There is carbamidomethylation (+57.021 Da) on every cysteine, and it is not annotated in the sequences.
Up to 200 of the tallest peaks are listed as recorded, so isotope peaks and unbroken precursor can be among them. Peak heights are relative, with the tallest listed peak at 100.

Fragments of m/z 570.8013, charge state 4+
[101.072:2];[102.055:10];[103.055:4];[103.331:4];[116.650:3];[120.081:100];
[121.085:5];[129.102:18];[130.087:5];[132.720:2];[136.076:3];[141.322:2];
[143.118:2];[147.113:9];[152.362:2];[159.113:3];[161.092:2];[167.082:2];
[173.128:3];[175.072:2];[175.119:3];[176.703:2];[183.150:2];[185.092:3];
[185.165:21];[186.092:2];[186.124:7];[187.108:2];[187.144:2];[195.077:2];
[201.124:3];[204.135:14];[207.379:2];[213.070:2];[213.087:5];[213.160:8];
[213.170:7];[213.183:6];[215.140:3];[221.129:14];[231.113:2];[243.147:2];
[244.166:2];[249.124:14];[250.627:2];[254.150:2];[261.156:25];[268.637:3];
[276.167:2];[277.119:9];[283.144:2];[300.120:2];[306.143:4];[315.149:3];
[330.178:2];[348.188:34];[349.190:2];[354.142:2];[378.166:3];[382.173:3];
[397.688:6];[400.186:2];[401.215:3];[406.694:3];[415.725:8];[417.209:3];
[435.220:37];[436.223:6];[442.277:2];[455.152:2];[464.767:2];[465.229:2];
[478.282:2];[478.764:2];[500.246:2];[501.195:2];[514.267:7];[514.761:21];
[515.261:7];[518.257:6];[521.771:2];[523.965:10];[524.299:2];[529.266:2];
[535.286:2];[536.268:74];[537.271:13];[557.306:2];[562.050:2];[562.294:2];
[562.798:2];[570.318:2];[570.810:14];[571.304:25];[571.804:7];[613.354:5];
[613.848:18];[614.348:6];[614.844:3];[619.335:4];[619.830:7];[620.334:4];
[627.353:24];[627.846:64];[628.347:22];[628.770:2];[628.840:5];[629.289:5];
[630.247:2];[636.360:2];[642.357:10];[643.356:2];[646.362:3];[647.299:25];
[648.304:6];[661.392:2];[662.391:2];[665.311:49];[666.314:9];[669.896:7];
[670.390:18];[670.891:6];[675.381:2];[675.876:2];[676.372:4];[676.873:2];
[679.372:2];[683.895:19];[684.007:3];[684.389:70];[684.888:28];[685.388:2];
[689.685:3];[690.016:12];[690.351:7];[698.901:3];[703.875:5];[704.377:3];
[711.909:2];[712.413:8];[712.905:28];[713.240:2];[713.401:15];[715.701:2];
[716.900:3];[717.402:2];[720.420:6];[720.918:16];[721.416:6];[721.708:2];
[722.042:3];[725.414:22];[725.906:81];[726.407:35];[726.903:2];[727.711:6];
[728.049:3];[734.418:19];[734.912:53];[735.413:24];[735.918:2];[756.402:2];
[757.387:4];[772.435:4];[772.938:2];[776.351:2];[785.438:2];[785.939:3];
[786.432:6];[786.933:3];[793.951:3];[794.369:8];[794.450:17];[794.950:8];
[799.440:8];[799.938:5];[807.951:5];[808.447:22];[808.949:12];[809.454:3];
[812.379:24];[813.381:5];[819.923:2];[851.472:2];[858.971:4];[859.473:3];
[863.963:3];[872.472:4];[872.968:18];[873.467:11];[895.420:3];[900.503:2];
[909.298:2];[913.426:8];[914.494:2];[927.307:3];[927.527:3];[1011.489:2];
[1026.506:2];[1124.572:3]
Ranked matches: {"VLTGRN(+0.98)DRDLILTFETSSGGK": "very likely"}
Mods: deamidation on N6; Calculated monoisotopic mass: 2279.1757 Da; Precursor mass error: +0.2 ppm; Backbone bonds with an ion: 15 of 20; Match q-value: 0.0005; Measured neutral mass: 2279.176 Da; Order not shown by the fragments: T3-N6, R8-D9
What each peak is: 102.06 [E immonium] | 120.08 [F immonium] | 121.09 [F immonium isotope] | 129.10 [y_1-H2O] | 130.09 [y_1-NH3] | 147.11 [y_1] | 175.07 [internal SS] | 185.17 [a_2] | 186.12 [y_2-H2O] | 187.11 [y_2-NH3] | 187.14 [internal LT-CO] | 204.14 [y_2] | 213.16 [b_2] | 215.14 [internal LT] | 221.13 [internal TF-CO] | 231.11 [internal TF-H2O] | 243.15 [y_3-H2O] | 249.12 [internal TF] | 261.16 [y_3] | 268.64 [y_6++] | 277.12 [internal FE] | 330.18 [y_4-H2O] | 348.19 [y_4] | 349.19 [y_4 isotope] | 378.17 [internal TFE] | 397.69 [y_8-H2O++] | 406.69 [y_8++] | 417.21 [y_5-H2O] | 435.22 [y_5] | 436.22 [y_5 isotope] | 500.25 [internal DRDL] | 514.76 [b_9++] | 515.26 [b_9++ isotope] | 518.26 [y_6-H2O] | 536.27 [y_6] | 537.27 [y_6 isotope] | 562.29 [b_10-H2O++] | 562.80 [b_10-H2O++ isotope] | 619.34 [b_11-NH3++] | 627.85 [b_11++] | 628.35 [b_11++ isotope] | 642.36 [b_6] | 643.36 [b_6 isotope] | 647.30 [y_7-H2O] | 648.30 [y_7-H2O isotope] | 665.31 [y_7] | 666.31 [y_7 isotope] | 675.38 [b_12-H2O++] | 684.39 [b_12++] | 684.89 [b_12++ isotope] | 685.39 [b_12++ 2nd isotope] | 690.02 [y_19+++] | 690.35 [y_19+++ isotope] | 725.91 [b_13-H2O++] | 726.41 [b_13-H2O++ isotope] | 726.90 [b_13-H2O++ 2nd isotope] | 727.71 [y_20+++] | 728.05 [y_20+++ isotope] | 734.91 [b_13++] | 735.41 [b_13++ isotope] | 735.92 [b_13++ 2nd isotope] | 757.39 [b_7] | 794.37 [y_8-H2O] | 799.44 [b_14-H2O++] | 799.94 [b_14-H2O++ isotope] | 808.45 [b_14++] | 808.95 [b_14++ isotope] | 809.45 [b_14++ 2nd isotope] | 812.38 [y_8] | 813.38 [y_8 isotope] | 819.92 [y_15++] | 863.96 [b_15-H2O++] | 872.97 [b_15++] | 873.47 [b_15++ isotope] | 895.42 [y_9-H2O] | 913.43 [y_9] | 1011.49 [b_9-NH3] | 1026.51 [y_10] | 1124.57 [b_10-NH3]

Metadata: Sample origin: Stylophora pistillata. Digestion of the proteins employed trypsin. The spectra were recorded on Q Exactive HF.